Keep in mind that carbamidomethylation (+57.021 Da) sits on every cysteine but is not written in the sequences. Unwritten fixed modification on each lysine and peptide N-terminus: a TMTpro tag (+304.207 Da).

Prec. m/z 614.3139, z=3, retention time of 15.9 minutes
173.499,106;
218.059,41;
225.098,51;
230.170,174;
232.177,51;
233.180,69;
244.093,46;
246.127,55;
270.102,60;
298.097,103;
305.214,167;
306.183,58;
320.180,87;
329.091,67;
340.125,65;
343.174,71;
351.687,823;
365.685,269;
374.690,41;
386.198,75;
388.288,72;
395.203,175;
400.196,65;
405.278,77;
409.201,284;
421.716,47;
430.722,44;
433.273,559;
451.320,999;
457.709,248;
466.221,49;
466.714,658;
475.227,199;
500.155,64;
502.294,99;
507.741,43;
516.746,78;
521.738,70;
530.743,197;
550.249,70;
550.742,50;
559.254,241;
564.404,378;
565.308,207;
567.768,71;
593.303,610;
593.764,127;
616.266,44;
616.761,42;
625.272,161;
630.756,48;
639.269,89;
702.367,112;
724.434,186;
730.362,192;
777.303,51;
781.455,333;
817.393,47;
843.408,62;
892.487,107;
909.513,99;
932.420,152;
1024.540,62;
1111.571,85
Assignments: 451.320 y1 +K, 564.404 y2 +I, 724.434 y3 +C, 781.455 y4 +G, 909.513 y5 +Q, 1024.540 y6 +D, 1111.571 y7 +S, 433.273 b1 +Q, 593.303 b2 +C, 730.362 b3 +H, 365.685 b3^2, 817.393 b4 +S, 409.201 b4^2, 932.420 b5 +D, 466.714 b5^2, 530.743 b6^2 +Q, 559.254 b7^2 +G, 639.269 b8^2 +C, 892.487 y5-17, 400.196 b4-18^2, 457.709 b5-18^2, 521.738 b6-18^2, 550.249 b7-18^2, 550.742 b7-17^2, 630.756 b8-17^2, 405.278 a1, 565.308 a2, 702.367 a3, 218.059 int. GC, 225.098 int. HS, 244.093 int. DQ, 270.102 int. CH-28, 298.097 int. CH, 340.125 int. HSD, 500.155 int. CHSD, 305.214 tag ion
Best hit: QCHSDQGCIK, 99%
Molecular formula: C63[13C]14H127N19[15N]4O24S2
Mass error: -1.0 ppm
Explained intensity: 70%
Cleavages seen: 9 of 9
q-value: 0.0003
Taxon: Rattus norvegicus
Order not fixed by the main ion series: none

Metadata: The biological material was derived from Rattus norvegicus. Conditions of this sample: material: whole brain. For digestion, trypsin was used. Mass spectrometer: Orbitrap Fusion. Fragmentation method: HCD.